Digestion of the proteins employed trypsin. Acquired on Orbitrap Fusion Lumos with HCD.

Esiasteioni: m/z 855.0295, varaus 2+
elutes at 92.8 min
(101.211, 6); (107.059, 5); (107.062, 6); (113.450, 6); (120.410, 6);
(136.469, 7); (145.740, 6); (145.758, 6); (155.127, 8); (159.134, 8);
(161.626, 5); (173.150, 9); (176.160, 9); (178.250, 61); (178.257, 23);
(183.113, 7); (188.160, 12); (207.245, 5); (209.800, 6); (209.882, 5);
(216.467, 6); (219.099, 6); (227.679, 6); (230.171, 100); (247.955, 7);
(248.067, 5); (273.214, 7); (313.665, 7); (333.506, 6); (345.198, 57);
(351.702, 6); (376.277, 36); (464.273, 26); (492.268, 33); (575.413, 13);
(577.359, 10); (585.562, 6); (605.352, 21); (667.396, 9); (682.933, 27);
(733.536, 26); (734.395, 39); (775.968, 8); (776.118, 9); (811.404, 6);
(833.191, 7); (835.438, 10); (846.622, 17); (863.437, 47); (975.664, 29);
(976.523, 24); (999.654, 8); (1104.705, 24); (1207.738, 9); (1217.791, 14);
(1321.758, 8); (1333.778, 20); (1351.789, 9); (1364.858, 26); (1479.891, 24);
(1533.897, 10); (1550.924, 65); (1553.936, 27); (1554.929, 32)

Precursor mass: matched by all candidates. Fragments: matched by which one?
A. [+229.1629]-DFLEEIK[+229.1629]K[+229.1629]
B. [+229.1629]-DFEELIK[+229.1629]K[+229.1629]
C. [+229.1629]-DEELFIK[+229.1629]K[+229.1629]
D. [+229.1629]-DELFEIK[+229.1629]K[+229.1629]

[+229.1629]-DFLEEIK[+229.1629]K[+229.1629], labeled A. How many b and y ions does each candidate match? 16 for A, 12 for B, 10 for C and 12 for D.

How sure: 0.99
Peak labels: 230.171 [whole tag]; 345.198 [b1]; 863.437 [b5]; 734.395 [b4]; 376.277 [y1]; 492.268 [b2]; 975.664 [y4]; 682.933 [y7^2+]; 733.536 [y2]; 1364.858 [y7]; 464.273 [a2]; 1104.705 [y5]; 976.523 [b6]; 605.352 [b3]; 1333.778 [b7]; 846.622 [y3]; 1217.791 [y6]; 577.359 [a3]; 835.438 [a5]; 667.396 [b7^2+]